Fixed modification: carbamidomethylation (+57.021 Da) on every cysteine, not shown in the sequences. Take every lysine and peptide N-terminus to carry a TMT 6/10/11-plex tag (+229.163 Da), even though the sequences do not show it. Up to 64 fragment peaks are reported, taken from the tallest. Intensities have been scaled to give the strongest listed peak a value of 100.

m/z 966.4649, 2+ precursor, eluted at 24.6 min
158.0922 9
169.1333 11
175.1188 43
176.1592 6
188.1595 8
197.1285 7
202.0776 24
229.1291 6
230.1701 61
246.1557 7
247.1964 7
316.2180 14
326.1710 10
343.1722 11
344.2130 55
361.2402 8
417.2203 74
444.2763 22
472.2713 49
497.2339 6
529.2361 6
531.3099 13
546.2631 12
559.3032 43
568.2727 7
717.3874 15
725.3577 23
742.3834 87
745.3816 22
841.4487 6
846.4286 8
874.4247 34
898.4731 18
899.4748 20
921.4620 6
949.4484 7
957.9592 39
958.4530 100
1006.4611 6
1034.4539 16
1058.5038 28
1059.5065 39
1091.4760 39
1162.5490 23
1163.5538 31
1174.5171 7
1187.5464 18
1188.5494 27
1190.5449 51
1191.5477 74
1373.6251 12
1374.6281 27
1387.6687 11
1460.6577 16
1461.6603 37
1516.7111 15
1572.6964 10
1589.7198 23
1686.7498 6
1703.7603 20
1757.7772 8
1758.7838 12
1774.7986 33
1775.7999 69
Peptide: NQSWECGVPVEGNAR
Reliability: high, 99%
Other contenders: none
Modified residues: only the fixed ones
Formula: C78[13C]4H127N24[15N]O27S
Monoisotopic mass: 1930.9158 Da
Cleavages seen: 12 of 14
Observed mass: 1930.915 Da
Stretches of unproven order: P9-V10, G12-N13
Explained peaks:
158.0922 → y1-NH3
169.1333 → internal-VP-CO
175.1188 → y1
197.1285 → internal-VP
229.1291 → y2-NH3
230.1701 → tag ion
246.1557 → y2
316.2180 → a1
326.1710 → internal-PVE
343.1722 → y3-NH3
344.2130 → b1
417.2203 → y4
444.2763 → a2
472.2713 → b2
497.2339 → internal-PVEGN
529.2361 → y5-NH3
531.3099 → a3
546.2631 → y5
559.3032 → b3
568.2727 → internal-PVEGNA
717.3874 → a4
725.3577 → y7-NH3
742.3834 → y7
745.3816 → b4
841.4487 → y8
846.4286 → a5
874.4247 → b5
898.4731 → y9
899.4748 → y9 isotope
957.9592 → prec-NH3++
1006.4611 → a6
1034.4539 → b6
1058.5038 → y10
1091.4760 → b7
1162.5490 → a8
1163.5538 → a8 isotope
1187.5464 → y11
1190.5449 → b8
1191.5477 → b8 isotope
1373.6251 → y12
1460.6577 → y13

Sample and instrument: The sample under study is from Chryseobacterium sp. P567. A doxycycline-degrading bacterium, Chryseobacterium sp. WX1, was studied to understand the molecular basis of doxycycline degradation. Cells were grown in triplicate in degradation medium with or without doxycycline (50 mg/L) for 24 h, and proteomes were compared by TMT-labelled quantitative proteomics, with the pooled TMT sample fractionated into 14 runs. The sample: strain: WX1; material: cells; time: 24 h; medium: doxycycline degradation medium. Peptides were produced with trypsin as the protease. MS instrument: Orbitrap Exploris 480 | fragmentation: HCD.